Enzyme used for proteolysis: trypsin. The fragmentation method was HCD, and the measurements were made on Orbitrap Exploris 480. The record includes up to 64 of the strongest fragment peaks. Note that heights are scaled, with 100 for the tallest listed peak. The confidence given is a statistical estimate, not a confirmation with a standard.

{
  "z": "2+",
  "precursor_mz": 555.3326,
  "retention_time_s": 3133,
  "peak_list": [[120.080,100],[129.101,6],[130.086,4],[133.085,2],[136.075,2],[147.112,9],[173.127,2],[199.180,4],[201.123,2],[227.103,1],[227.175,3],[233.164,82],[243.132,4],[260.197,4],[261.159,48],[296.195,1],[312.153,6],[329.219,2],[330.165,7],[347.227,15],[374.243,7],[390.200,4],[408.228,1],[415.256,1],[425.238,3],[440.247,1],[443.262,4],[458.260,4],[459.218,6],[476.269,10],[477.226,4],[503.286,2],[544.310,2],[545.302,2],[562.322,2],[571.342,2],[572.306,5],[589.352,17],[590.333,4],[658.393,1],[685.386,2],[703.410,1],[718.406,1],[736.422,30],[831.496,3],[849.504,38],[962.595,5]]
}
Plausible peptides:
- FLLFLESIK (99%)
Modified residues: none | Formula: C56H88N10O13 | Share of listed intensity explained: 90% | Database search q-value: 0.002 | Observed mass: 1108.651 Da | Order taken from the database: none
Explained peaks:
- 147.112: y(1)
- 260.197: y(2)
- 347.227: y(3)
- 476.269: y(4)
- 589.352: y(5)
- 736.422: y(6)
- 849.504: y(7)
- 962.595: y(8)
- 261.159: b(2)
- 374.243: b(3)
- 129.101: y(1)-H2O
- 130.086: y(1)-NH3
- 329.219: y(3)-H2O
- 458.260: y(4)-H2O
- 571.342: y(5)-H2O
- 718.406: y(6)-H2O
- 831.496: y(7)-H2O
- 233.164: a(2)
- 173.127: internal SI-CO
- 199.180: internal LL-CO
- 201.123: internal SI
- 227.175: internal LL
- 243.132: internal LE
- 312.153: internal LES-H2O
- 330.165: internal LES
- 390.200: internal FLE
- 503.286: internal LFLE
- 120.080: imm F